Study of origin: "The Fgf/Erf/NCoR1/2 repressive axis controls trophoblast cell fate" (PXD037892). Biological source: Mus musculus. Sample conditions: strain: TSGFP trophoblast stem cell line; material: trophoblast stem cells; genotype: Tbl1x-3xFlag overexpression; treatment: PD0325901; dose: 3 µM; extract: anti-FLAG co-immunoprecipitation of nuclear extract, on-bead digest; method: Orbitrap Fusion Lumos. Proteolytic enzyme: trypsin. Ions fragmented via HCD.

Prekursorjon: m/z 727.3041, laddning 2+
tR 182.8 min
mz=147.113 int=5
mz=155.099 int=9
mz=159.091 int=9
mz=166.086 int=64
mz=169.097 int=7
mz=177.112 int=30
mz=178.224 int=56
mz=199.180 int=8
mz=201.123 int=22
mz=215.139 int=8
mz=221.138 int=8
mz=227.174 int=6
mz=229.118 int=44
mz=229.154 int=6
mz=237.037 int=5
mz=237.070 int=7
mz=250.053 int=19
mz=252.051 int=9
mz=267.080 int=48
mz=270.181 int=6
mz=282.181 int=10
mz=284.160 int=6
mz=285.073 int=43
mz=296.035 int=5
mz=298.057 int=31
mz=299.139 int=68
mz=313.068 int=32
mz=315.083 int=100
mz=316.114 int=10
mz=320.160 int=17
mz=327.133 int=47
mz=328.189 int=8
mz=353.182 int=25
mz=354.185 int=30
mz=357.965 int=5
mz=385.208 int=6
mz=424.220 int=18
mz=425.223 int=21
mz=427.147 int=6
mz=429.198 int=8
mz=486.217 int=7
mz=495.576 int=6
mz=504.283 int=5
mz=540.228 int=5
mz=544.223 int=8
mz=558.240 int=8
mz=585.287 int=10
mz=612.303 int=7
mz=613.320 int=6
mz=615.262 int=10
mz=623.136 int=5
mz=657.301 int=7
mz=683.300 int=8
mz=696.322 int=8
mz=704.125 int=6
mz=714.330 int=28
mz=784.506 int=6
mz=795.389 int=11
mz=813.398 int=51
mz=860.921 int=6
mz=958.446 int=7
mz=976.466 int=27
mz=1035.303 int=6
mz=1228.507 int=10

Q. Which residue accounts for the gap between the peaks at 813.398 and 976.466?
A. Difference 163.068, in line with tyrosine (Y) (residue mass 163.063).

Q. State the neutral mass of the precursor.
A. A neutral mass of 1452.594 Da follows from (m/z − 1.00728) × 2.

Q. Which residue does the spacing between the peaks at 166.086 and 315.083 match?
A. Measured gap 148.997 versus residue mass 148.997: a match to cysteine (C) with methylthio (MMTS) blocking.

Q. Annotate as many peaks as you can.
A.
  166.09 y1
  201.12 a2
  229.12 b2
  270.18 int LGV
  315.08 y2
  316.11 int AED
  320.16 int GVY
  385.21 int DLGV
  429.20 b4
  544.22 b5
  696.32 b7-H2O
  714.33 b7
  795.39 b8-H2O
  813.40 b8
  958.45 b9-H2O
  976.47 b9

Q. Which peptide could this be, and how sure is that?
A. VEAEDLGVYYC[Methylthio]F
Reliability: high

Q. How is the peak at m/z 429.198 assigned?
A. What appears at m/z 429.198 is b4, namely the first 4 residues (VEAE), charge 1+.

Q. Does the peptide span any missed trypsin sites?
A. No missed sites.